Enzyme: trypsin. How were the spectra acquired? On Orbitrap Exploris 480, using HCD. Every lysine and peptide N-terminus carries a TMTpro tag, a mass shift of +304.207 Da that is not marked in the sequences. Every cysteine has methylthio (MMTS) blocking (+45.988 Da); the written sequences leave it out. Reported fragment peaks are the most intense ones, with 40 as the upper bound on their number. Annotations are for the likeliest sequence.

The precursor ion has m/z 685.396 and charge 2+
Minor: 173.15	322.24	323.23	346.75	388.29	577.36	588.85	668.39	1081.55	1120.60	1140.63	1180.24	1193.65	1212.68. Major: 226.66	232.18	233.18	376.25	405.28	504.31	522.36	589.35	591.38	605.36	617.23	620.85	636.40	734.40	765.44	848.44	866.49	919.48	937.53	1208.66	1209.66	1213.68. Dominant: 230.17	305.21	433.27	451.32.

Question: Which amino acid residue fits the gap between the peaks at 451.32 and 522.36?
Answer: gap=71.04; residue=alanine (A); residue mass=71.04

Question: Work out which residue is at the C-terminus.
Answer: K = lysine.

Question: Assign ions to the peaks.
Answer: [(451.32, "y1 +K"), (522.36, "y2 +A"), (636.40, "y3 +N"), (765.44, "y4 +E"), (866.49, "y5 +T"), (937.53, "y6 +A"), (433.27, "b1 +Q"), (504.31, "b2 +A"), (605.36, "b3 +T"), (734.40, "b4 +E"), (848.44, "b5 +N"), (919.48, "b6 +A"), (405.28, "a1"), (577.36, "a3"), (305.21, "intact tag")]

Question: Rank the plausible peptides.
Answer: QATENAK, probability 0.99